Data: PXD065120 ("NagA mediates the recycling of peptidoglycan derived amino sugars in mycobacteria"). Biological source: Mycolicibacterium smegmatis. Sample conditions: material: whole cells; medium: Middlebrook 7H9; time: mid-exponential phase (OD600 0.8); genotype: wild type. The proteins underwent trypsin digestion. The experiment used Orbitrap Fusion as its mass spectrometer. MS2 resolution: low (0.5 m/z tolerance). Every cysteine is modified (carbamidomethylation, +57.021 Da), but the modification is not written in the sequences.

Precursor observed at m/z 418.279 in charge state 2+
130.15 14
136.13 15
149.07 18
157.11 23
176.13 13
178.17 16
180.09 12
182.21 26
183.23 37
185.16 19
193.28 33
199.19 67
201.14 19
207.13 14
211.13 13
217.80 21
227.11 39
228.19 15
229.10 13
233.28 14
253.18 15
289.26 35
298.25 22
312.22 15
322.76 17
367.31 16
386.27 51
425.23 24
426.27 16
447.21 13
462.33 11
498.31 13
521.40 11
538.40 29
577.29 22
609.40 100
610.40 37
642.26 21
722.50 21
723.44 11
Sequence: LLALLHR
Certainty: confident, 99%
Also possible: nothing close
PTMs: none
Explained intensity: 41%
Precursor neutral mass: 834.543 Da
Order not shown by the fragments: H6-R7
Marked peaks: y5+ 609.40 | a2+ 199.19 | b2+ 227.11 | y5+ 13C 610.40 | y4+ 538.40 | y3+ 425.23 | y1-H2O+ 157.11 | b3+ 298.25 | y6+ 722.50 | y2+ 312.22 | y6+ 13C 723.44